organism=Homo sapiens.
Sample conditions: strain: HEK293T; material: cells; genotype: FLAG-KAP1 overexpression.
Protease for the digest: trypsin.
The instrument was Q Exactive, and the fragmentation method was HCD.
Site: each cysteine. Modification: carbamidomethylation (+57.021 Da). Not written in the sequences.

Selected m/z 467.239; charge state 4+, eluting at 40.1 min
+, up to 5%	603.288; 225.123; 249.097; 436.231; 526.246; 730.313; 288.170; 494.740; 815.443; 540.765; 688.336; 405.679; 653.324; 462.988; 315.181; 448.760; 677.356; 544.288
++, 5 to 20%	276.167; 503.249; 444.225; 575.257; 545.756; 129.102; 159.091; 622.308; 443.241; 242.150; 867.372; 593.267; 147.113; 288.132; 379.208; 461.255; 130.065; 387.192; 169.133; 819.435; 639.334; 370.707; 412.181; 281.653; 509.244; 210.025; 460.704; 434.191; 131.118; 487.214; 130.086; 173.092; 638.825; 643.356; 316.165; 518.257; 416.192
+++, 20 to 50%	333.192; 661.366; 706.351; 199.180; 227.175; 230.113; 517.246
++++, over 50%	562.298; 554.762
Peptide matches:
- IQHGWKEGN(deam)GPVTQWK | 0.90
Modified residues: deamidation on N9; Formula: C85H124N24O24; Share of listed intensity explained: 61%; Cleavages seen: 11 of 15; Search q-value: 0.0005; From protein: Spindlin-1 (SPIN1, Q9Y657); Observed mass: 1864.927 Da; Order not fixed by the main ion series: I1-Q2, K6-N9
Assignments: 129.102: y1-H2O; 130.086: y1-NH3; 147.113: y1; 159.091: W immonium; 225.123: b2-NH3; 230.113: internal TQ; 242.150: b2; 281.653: y4²⁺; 315.181: y2-H2O; 316.165: y2-NH3; 333.192: y2; 370.707: y6-H2O²⁺; 379.208: b3; 416.192: internal TQW; 436.231: b4; 443.241: y3-H2O; 444.225: y3-NH3; 461.255: y3; 517.246: b9-H2O²⁺; 526.246: b9²⁺; 544.288: y4-H2O; 545.756: b10-H2O²⁺; 554.762: b10²⁺; 562.298: y4; 603.288: b11²⁺; 622.308: b5; 643.356: y5-H2O; 661.366: y5; 815.443: y7